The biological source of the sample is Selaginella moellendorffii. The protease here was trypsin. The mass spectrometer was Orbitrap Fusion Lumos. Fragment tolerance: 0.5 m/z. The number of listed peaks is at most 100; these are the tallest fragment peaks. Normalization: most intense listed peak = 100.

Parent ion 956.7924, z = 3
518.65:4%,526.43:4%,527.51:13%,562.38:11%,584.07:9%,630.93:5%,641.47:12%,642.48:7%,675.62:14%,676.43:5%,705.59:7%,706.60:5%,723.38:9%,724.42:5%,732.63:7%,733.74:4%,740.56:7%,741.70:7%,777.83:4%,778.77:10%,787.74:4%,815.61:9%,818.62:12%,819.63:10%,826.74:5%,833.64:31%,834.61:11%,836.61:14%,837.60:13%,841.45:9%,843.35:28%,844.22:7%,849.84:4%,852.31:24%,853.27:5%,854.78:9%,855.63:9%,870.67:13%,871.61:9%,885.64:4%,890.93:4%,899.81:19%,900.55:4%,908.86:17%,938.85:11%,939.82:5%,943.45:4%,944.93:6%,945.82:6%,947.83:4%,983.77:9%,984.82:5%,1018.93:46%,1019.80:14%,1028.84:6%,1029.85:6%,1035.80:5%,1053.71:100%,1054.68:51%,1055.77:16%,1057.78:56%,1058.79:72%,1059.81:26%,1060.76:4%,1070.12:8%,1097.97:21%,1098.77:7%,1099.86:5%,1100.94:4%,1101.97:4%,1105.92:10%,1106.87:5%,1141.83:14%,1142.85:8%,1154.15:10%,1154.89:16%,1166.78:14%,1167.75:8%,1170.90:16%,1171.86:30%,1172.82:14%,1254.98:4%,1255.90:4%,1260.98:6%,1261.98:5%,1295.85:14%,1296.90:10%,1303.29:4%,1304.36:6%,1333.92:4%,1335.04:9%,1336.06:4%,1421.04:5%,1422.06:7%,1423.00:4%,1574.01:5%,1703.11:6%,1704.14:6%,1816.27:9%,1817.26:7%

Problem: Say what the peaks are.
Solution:
526.43 → y4
641.47 → y5 +D
740.56 → y6 +V
1053.71 → y9 +PDT
527.51 → y9(2+)
1166.78 → y10 +L
584.07 → y10(2+)
1295.85 → y11 +E
741.70 → y13(2+) +SV
849.84 → y15(2+) +TD
1018.93 → y18(2+) +PQL
1097.97 → y20(2+) +GT
1154.15 → y21(2+) +I
562.38 → b5
675.62 → b6 +I
833.64 → b8 +GT
1058.79 → b10 +PQ
1171.86 → b11 +L
1574.01 → b15
787.74 → b15(2+)
1703.11 → b16 +E
852.31 → b16(2+)
908.86 → b17(2+) +L
815.61 → b8-H2O
778.77 → b15-H2O(2+)
843.35 → b16-H2O(2+)
899.81 → b17-H2O(2+)
1105.92 → b21-H2O(2+)
676.43 → b6 M+1
834.61 → b8 M+1
1054.68 → y9 M+1
1059.81 → b10 M+1
1167.75 → y10 M+1
1172.82 → b11 M+1
1704.14 → b16 M+1

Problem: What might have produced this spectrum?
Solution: FEEGVIGTPQLTDSVELPDTVDFM(ox)GR, 0.99

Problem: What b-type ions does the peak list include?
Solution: b5, b6, b8, b10, b11, b15, b16 and b17.

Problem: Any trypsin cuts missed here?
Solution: The peptide contains none.

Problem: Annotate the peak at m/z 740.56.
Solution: You are looking at y6 at m/z 740.56, which corresponds to the last 6 residues (VDFMGR), charge 1+.

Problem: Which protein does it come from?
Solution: Plastid lipid-associated protein/fibrillin conserved domain-containing protein (SELMODRAFT_156313, D8SL39), residues 223 to 248 (other genes whose proteins hold it: 1).